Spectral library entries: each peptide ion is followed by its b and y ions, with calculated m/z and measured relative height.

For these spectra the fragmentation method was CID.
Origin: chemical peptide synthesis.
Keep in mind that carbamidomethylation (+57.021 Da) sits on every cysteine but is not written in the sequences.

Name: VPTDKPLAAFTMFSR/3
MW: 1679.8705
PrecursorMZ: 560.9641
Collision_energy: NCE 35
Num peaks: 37
175.119 75 y_1
197.128 75 b_2
262.151 57 y_2
298.176 19 b_3
321.157 38 y_5^2
376.221 75 b_7^2
394.692 151 y_6^2
409.219 358 y_3
411.740 113 b_8^2
413.203 57 b_4
430.210 283 y_7^2
447.258 207 b_9^2
465.729 151 y_8^2
520.792 264 b_10^2
522.271 999 y_9^2
540.260 622 y_4
541.298 773 b_5
570.797 57 y_10^2
571.316 94 b_11^2
634.845 94 y_11^2
636.836 132 b_12^2
638.351 57 b_6
641.308 604 y_5
692.358 113 y_12^2
710.371 302 b_13^2
742.882 943 y_13^2
751.435 38 b_7
753.887 75 b_14^2
788.376 245 y_6
791.408 547 y_14^2
822.472 57 b_8
859.413 94 y_7
893.509 132 b_9
930.450 38 y_8
1040.578 38 b_10
1140.587 19 y_10
1141.625 19 b_11

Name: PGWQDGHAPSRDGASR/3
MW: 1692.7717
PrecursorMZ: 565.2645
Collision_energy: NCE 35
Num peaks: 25
331.172 70 y_6^2
341.161 80 b_3
374.688 10 y_7^2
390.210 160 y_4
423.215 200 y_8^2
425.186 20 b_8^2
458.733 130 y_9^2
469.219 70 b_4
473.712 10 b_9^2
505.237 30 y_5
517.228 20 b_10^2
527.263 120 y_10^2
555.774 999 y_11^2
584.246 190 b_5
595.279 30 b_11^2
613.287 220 y_12^2
641.268 10 b_6
652.792 150 b_12^2
677.316 350 y_13^2
681.303 10 b_13^2
760.337 50 b_15^2
770.356 400 y_14^2
778.327 50 b_7
798.867 559 y_15^2
849.364 60 b_8

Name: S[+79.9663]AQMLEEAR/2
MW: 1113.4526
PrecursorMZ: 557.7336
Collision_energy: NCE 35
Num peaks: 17
175.119 260 y_1
239.043 50 b_2
246.156 230 y_2
367.101 480 b_3
374.687 10 y_6^2
375.199 629 y_3
438.716 350 y_7^2
474.234 20 y_8^2
498.142 440 b_4
504.241 999 y_4
611.226 509 b_5
617.325 729 y_5
740.268 230 b_6
748.366 999 y_6
869.311 120 b_7
876.424 90 y_7
940.348 80 b_8

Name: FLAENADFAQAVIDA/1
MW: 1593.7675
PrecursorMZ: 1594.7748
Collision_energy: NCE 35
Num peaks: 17
616.330 20 y_6
646.320 30 b_6
687.367 20 y_7
761.346 60 b_7
834.436 30 y_8
908.415 100 b_8
949.463 20 y_9
979.452 160 b_9
1020.500 10 y_10
1107.510 230 b_10
1134.543 30 y_11
1178.548 470 b_11
1263.585 30 y_12
1277.616 999 b_12
1334.622 40 y_13
1390.700 789 b_13
1505.727 529 b_14

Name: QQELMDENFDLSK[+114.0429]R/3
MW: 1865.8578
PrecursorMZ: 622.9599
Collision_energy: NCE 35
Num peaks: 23
252.648 10 y_3^2
257.124 20 b_2
309.190 70 y_4^2
366.704 70 y_5^2
417.257 120 y_2
440.238 140 y_6^2
497.259 240 y_7^2
499.251 30 b_4
504.289 470 y_3
561.781 310 y_8^2
617.373 170 y_4
630.292 30 b_5
684.814 999 y_10^2
732.400 629 y_5
741.356 270 y_11^2
745.319 50 b_6
805.878 480 y_12^2
869.907 20 y_13^2
874.361 30 b_7
879.468 150 y_6
988.404 70 b_8
993.511 50 y_7
1250.499 30 b_10

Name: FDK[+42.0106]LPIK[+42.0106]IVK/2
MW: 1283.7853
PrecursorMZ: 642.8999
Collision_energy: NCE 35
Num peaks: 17
246.181 20 y_2
263.103 10 b_2
359.265 20 y_3
426.799 10 y_7^2
433.208 380 b_3
511.852 150 y_8^2
520.313 10 b_8^2
529.371 50 y_4
546.292 350 b_4
569.847 30 b_9^2
739.508 999 y_6
756.429 20 b_6
852.592 220 y_7
926.535 30 b_7
1022.697 20 y_8
1039.619 50 b_8
1138.687 50 b_9

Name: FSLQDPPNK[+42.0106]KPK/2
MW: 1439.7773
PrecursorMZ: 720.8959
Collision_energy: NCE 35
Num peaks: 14
244.166 30 y_2
425.761 70 y_7^2
476.250 30 b_4
591.277 350 b_5
603.846 40 y_10^2
647.362 20 y_11^2
656.409 30 y_5
688.330 40 b_6
753.462 20 y_6
850.515 999 y_7
965.541 60 y_8
1069.531 20 b_9
1093.600 10 y_9
1197.626 20 b_10

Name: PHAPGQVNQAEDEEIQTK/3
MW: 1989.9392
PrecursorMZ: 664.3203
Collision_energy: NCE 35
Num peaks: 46
235.119 323 b_2
245.155 30 y_4^2
248.160 131 y_2
294.648 40 b_6^2
306.156 161 b_3
309.676 20 y_5^2
344.182 91 b_7^2
374.198 61 y_6^2
376.219 242 y_3
401.204 192 b_8^2
403.209 40 b_4
431.711 71 y_7^2
460.230 81 b_5
465.233 636 b_9^2
489.303 373 y_4
496.233 101 y_8^2
500.752 646 b_10^2
531.751 121 y_9^2
565.273 515 b_11^2
588.289 525 b_6
595.780 91 y_10^2
618.346 404 y_5
622.786 575 b_12^2
652.802 888 y_11^2
687.357 656 b_7
702.336 151 y_12^2
747.388 303 y_6
751.829 596 b_14^2
766.365 61 y_13^2
794.876 111 y_14^2
801.400 293 b_8
808.371 535 b_15^2
843.402 555 y_15^2
862.415 827 y_7
872.400 535 b_16^2
878.921 172 y_16^2
922.924 282 b_17^2
929.459 202 b_9
947.451 50 y_17^2
991.458 999 y_8
1000.496 121 b_10
1062.495 676 y_9
1129.538 40 b_11
1190.554 81 y_10
1244.565 20 b_12
1304.596 91 y_11

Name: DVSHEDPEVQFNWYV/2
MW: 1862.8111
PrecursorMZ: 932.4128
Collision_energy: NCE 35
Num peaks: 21
281.150 30 y_2
467.229 40 y_3
568.236 30 b_5
581.272 40 y_4
683.263 220 b_6
699.302 40 b_12^2
728.340 140 y_5
792.342 809 b_13^2
825.365 50 y_13^2
856.399 420 y_6
873.873 999 b_14^2
874.899 60 y_14^2
909.358 200 b_8
955.467 80 y_7
1008.427 629 b_9
1136.485 340 b_10
1181.563 150 y_9
1283.554 200 b_11
1296.589 10 y_10
1397.597 140 b_12
1583.676 150 b_13

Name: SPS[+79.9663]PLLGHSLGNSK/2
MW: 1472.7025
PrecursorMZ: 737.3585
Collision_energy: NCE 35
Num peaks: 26
234.145 20 y_2
348.188 20 y_3
352.090 30 b_3
405.209 40 y_4
449.143 10 b_4
456.749 20 y_9^2
513.291 20 y_10^2
518.293 40 y_5
535.258 10 b_10^2
562.227 709 b_5
605.325 999 y_6
645.316 260 y_12^2
664.306 50 b_13^2
675.311 30 b_6
693.842 20 y_13^2
742.384 20 y_7
799.406 390 y_8
869.392 40 b_8
912.490 120 y_9
956.424 20 b_9
1069.508 40 b_10
1122.627 280 y_11
1126.529 10 b_11
1240.572 20 b_12
1289.625 40 y_12
1327.604 30 b_13

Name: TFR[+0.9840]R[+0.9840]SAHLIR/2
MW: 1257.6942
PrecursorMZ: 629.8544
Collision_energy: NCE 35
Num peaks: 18
249.123 210 b_2
288.203 180 y_2
305.195 10 y_5^2
401.287 200 y_3
406.208 170 b_3
427.254 100 y_7^2
486.257 20 b_8^2
505.796 360 y_8^2
538.346 330 y_4
563.294 30 b_4
579.331 70 y_9^2
696.415 999 y_6
721.363 10 b_6
853.500 669 y_7
858.422 90 b_7
971.506 130 b_8
1010.585 70 y_8
1084.590 260 b_9

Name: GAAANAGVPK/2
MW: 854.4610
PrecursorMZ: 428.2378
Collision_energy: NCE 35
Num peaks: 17
129.066 55 b_2
200.103 55 b_3
244.166 999 y_2
271.140 83 b_4
328.690 28 y_7^2
343.234 83 y_3
364.208 333 y_8^2
385.183 222 b_5
399.727 28 y_9^2
400.255 139 y_4
456.220 28 b_6
471.293 83 y_5
513.242 55 b_7
585.336 250 y_6
612.310 694 b_8
656.373 111 y_7
727.410 139 y_8

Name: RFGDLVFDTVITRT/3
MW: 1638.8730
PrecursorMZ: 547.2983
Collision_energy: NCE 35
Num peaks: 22
276.167 20 y_2
344.692 20 b_6^2
345.711 10 y_6^2
377.214 40 y_3
403.224 20 y_7^2
418.227 30 b_7^2
475.740 40 b_8^2
476.225 10 b_4
490.298 300 y_4
526.264 170 b_9^2
575.798 260 b_10^2
589.309 40 b_5
632.340 90 b_11^2
640.348 10 y_11^2
668.859 20 y_12^2
682.864 80 b_12^2
688.378 50 b_6
690.414 80 y_6
742.393 20 y_13^2
760.915 999 b_13^2
835.446 10 b_7
1051.521 10 b_9

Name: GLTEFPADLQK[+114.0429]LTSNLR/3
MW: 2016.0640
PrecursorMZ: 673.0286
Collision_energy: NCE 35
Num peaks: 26
272.160 50 b_3
288.203 30 y_2
401.203 50 b_4
402.246 50 y_3
473.277 130 y_7^2
489.278 130 y_4
537.307 40 y_8^2
548.271 140 b_5
590.326 230 y_5
593.849 330 y_9^2
645.324 20 b_6
651.362 40 y_10^2
657.838 30 b_11^2
686.881 20 y_11^2
703.410 130 y_6
714.380 60 b_12^2
716.361 10 b_7
735.407 999 y_12^2
764.904 20 b_13^2
808.420 599 b_14^2
831.388 10 b_8
865.441 20 b_15^2
873.463 240 y_14^2
923.987 260 y_15^2
945.548 30 y_7
1072.531 10 b_10